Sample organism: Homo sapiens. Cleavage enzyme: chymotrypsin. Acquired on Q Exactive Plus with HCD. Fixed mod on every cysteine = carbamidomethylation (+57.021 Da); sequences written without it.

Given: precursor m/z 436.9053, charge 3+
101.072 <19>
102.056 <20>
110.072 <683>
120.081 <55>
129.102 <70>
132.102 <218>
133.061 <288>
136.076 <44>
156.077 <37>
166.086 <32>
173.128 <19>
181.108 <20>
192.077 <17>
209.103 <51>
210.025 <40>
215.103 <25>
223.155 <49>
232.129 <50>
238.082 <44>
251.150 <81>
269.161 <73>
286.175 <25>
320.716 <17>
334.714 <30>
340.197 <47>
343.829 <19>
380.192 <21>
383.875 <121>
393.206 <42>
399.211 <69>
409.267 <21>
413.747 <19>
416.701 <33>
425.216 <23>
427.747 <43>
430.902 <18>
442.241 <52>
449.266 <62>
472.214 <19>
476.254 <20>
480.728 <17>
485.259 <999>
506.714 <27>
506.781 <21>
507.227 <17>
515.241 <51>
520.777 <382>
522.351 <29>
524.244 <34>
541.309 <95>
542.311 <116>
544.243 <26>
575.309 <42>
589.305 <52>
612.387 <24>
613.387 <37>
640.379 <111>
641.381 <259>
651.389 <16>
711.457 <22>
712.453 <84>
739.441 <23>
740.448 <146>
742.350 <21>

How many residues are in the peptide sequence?
Its length is 11 residues.

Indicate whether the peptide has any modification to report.
No, none to report.

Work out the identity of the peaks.
102.056 is immonium E | 110.072 is immonium H | 132.102 is y1 | 181.108 is int(AH-CO) | 209.103 is int(AH) | 251.150 is y2-H2O | 269.161 is y2 | 334.714 is b5 2+ | 340.197 is y3 | 409.267 is b3-NH3 | 427.747 is b7 2+ | 430.902 is precursor-H2O 3+ | 476.254 is b8-H2O 2+ | 485.259 is b8 2+ | 520.777 is b9 2+ | 522.351 is b4-NH3 | 589.305 is b10 2+ | 651.389 is b5-NH3

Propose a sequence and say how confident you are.
RRLLEGEDAHL
How sure: 0.99